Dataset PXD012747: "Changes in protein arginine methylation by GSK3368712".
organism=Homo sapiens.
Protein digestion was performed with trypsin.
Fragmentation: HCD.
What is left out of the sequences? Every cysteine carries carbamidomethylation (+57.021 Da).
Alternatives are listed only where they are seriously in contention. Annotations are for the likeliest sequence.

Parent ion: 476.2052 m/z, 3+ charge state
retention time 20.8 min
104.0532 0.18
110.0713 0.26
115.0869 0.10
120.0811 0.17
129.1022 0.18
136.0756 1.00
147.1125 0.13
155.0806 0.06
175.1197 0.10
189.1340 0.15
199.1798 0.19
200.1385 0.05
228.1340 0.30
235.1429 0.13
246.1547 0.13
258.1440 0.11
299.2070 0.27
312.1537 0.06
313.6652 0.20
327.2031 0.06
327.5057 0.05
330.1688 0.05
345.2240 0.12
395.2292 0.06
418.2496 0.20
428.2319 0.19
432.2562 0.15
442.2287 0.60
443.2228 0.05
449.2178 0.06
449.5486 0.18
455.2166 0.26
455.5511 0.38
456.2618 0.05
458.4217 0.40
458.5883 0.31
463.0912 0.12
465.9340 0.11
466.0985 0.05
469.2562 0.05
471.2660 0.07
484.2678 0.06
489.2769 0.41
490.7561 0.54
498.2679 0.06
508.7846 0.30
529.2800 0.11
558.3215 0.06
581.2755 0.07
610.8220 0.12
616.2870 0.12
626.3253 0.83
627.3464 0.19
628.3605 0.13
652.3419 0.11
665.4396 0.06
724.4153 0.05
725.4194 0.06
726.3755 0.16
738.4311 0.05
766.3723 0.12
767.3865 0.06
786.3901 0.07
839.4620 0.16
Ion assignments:
189.1340 → y1 +R[Methyl]
246.1547 → y2 +G
345.2240 → y3 +V
432.2562 → y4 +S
489.2769 → y5 +G
652.3419 → y6 +Y
471.2660 → y5-18
104.0532 → immonium M
136.0756 → immonium Y
Proposed peptide: DGMDNQGGYGSVGR[Methyl]
Chance of being right: 0.99
Modifications: methylation on R14
Calculated mass: 1425.5943 Da
Precursor error: -0.4 ppm
Protein match: Heterogeneous nuclear ribonucleoprotein H3 (HNRNPH3, P31942)
Position in protein: 288-301
Precursor neutral mass: 1425.594 Da